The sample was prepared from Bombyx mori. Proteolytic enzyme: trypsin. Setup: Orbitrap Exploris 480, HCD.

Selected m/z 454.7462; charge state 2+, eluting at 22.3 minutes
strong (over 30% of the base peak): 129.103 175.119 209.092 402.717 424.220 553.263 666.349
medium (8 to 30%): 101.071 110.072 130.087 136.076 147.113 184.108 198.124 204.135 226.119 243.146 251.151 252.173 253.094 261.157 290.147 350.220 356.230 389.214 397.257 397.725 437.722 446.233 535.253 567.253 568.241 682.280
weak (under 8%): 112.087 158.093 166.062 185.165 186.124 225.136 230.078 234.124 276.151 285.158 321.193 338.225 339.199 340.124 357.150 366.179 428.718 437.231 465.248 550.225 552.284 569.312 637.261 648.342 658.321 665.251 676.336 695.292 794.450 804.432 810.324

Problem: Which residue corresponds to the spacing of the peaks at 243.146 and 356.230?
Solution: The gap comes to 113.084. The residue that fits is leucine or isoleucine (L/I), residue mass 113.084.

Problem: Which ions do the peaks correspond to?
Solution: 147.113 -> y1; 204.135 -> y2; 261.157 -> y3; 424.220 -> y4; 553.263 -> y5; 666.349 -> y6; 794.450 -> y7; 397.725 -> y7(2+); 243.146 -> b2; 356.230 -> b3; 648.342 -> b5; 129.103 -> y1-H2O; 130.087 -> y1-NH3; 186.124 -> y2-H2O; 535.253 -> y5-H2O; 389.214 -> y7-NH3(2+); 225.136 -> b2-H2O; 226.119 -> b2-NH3; 446.233 -> p-NH3(2+); 136.076 -> imm. Y

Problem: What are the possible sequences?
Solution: NKLEYGGK
Reliability: confident, 99%
Lower-ranked matches: none

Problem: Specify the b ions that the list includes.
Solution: b2, b3 and b5.

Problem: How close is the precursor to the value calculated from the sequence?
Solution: The calculated m/z equals 454.7454; accordingly, the error equals +1.7 ppm.

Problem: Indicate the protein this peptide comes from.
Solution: Apolipophorins (A0A8R2AHC4), residues 1508 to 1515 (shared; other genes: 2).

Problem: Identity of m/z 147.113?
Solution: The ion y1 gives the peak at m/z 147.113; it corresponds to the last residue (K), charge 1+.